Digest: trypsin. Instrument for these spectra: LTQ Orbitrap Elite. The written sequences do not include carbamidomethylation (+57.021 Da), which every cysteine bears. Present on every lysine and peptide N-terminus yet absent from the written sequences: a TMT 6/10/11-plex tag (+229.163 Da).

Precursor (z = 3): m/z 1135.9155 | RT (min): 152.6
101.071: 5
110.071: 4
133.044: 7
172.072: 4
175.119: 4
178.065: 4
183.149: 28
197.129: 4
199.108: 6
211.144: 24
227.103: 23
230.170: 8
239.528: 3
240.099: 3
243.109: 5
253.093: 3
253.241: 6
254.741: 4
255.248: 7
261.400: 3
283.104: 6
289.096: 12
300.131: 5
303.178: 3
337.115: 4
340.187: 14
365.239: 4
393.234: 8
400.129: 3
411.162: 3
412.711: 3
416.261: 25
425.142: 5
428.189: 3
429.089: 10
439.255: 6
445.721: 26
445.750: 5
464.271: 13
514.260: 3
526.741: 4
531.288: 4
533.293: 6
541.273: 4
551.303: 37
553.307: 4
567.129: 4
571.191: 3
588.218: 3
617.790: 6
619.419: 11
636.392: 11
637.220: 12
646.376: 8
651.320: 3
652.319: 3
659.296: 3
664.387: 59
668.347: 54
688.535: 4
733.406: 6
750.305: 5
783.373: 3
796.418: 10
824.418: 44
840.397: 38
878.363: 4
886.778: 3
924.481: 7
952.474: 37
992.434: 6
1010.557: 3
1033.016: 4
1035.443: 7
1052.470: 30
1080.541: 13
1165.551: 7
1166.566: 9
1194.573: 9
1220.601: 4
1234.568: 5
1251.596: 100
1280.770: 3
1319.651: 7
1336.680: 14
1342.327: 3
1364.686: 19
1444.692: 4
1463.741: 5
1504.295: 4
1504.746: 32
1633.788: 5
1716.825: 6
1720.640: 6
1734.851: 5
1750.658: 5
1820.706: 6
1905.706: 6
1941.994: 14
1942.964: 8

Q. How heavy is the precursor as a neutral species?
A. 3404.725 Da, which is the difference m/z − 1.00728 multiplied by 3.

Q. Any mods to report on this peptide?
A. Modifications to report: none.

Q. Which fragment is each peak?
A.
y1 +R 175.12
y2 +Q 303.18
y3 +L 416.26
y4 +D 531.29
y5 +H 668.35
y6 +D 783.37
y7 +G 840.40
y9 +PD 1052.47
y9²⁺ 526.74
y10 +L 1165.55
y13 +PEI 1504.75
y14 +E 1633.79
b1 +Y 393.23
b2 +A 464.27
b3 +S 551.30
b4 +I 664.39
b5 +C 824.42
b6 +Q 952.47
b7 +Q 1080.54
b8 +N 1194.57
b9 +G 1251.60
b10 +L 1364.69
b11 +V 1463.74
y4-NH3 514.26
y5-NH3 651.32
y9-NH3 1035.44
b3-H2O 533.29
b4-H2O 646.38
b9-NH3 1234.57
a1 365.24
a4 636.39
a5 796.42
a6 924.48
a10 1336.68
internal NG 172.07
internal PI-CO 183.15
internal VP 197.13
internal EP-CO 199.11
internal PI 211.14
internal EP 227.10
internal QN 243.11
internal DH 253.09
internal CQ 289.10
internal QNG 300.13
internal PEI 340.19
internal DGDH 425.14
internal QQNG 428.19
internal PIVE 439.26
internal PDGDHD 637.22
imm(Q) 101.07
imm(H) 110.07
imm(C(cam)) 133.04
intact tag 230.17

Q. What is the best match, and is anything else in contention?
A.
  YASICQQNGLVPIVEPEILPDGDHDLQR | 0.99

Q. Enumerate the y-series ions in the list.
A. y1, y2, y3, y4, y5, y6, y7, y9, y10, y13 and y14.